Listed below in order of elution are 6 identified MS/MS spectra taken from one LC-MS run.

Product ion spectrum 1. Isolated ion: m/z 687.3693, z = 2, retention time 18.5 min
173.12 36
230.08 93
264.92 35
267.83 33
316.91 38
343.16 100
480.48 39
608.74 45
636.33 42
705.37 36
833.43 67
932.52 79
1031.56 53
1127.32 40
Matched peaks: 833.43 -> y7 | 932.52 -> y8 | 1031.56 -> y9 | 230.08 -> b2 | 343.16 -> b3
Leading candidate: NDIVVKDEVTNK (90%)
Calculated mass: 1372.7198 Da

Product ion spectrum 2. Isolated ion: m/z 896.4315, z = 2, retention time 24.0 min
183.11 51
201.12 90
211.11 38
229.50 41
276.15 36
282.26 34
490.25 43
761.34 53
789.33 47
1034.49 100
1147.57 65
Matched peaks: 276.15 -> y2 | 490.25 -> y4 | 1034.49 -> y9 | 1147.57 -> y10 | 211.11 -> b2-H2O | 201.12 -> a2
Leading candidate: EVGETELSTQEVVDEK (90%)
Calculated mass: 1790.8422 Da

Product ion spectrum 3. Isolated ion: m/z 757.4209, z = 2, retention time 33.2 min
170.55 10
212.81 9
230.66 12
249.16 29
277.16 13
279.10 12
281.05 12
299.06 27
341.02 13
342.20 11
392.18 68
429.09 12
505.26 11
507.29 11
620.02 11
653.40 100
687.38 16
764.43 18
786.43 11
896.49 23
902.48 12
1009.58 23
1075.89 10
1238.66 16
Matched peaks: 653.40 -> y6 | 896.49 -> y8 | 1009.58 -> y9 | 277.16 -> b2 | 392.18 -> b3 | 505.26 -> b4 | 764.43 -> y7-H2O | 249.16 -> a2 | 279.10 -> int(YD) | 342.20 -> int(DLL) | 507.29 -> int(PPNVV)
Leading candidate: LYDLLNEPPNVVK (90%)
Calculated mass: 1512.8188 Da

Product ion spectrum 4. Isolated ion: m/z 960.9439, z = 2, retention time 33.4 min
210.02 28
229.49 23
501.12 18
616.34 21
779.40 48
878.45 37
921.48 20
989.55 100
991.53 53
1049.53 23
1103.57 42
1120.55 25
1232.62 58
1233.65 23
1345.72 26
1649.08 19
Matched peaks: 616.34 -> y5 | 779.40 -> y6 | 989.55 -> y8 | 1103.57 -> y9 | 1232.62 -> y10 | 1345.72 -> y11
Leading candidate: GDNC[Carbamidomethyl]EIENPLYNDVLR (90%)
Calculated mass: 1919.8683 Da

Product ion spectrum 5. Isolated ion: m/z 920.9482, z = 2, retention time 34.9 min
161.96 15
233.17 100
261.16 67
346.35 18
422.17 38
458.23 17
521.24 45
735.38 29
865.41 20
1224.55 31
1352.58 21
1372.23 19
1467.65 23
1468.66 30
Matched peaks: 422.17 -> y3 | 521.24 -> y4 | 1467.65 -> y12 | 261.16 -> b2 | 233.17 -> a2 | 1468.66 -> y12 13C
Leading candidate: FILDQTQMETIVC[Carbamidomethyl]DK (90%)
Calculated mass: 1839.8747 Da

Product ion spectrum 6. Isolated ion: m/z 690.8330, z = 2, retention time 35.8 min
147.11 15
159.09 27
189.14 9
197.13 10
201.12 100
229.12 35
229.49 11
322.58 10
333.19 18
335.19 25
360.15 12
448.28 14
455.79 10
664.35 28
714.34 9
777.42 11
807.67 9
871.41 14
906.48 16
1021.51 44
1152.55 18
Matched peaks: 147.11 -> y1 | 335.19 -> y3 | 448.28 -> y4 | 664.35 -> y6 | 777.42 -> y7 | 906.48 -> y8 | 1021.51 -> y9 | 1152.55 -> y10 | 229.12 -> b2 | 360.15 -> b3 | 201.12 -> a2
Leading candidate: DLMDEISEISTK (99%)
Calculated mass: 1379.6490 Da

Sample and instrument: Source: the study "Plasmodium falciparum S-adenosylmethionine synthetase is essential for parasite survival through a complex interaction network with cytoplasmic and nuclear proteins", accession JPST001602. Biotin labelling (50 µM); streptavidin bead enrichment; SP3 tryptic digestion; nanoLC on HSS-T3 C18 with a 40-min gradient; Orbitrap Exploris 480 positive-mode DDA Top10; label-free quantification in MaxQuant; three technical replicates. Conditions of this sample: organism: Plasmodium falciparum; strain: NF54; extract: streptavidin pull-down of biotinylated proteins; method: nanoLC-MS/MS Orbitrap Exploris 480 DDA positive mode. The sample was digested using trypsin. Spectra were acquired by HCD fragmentation.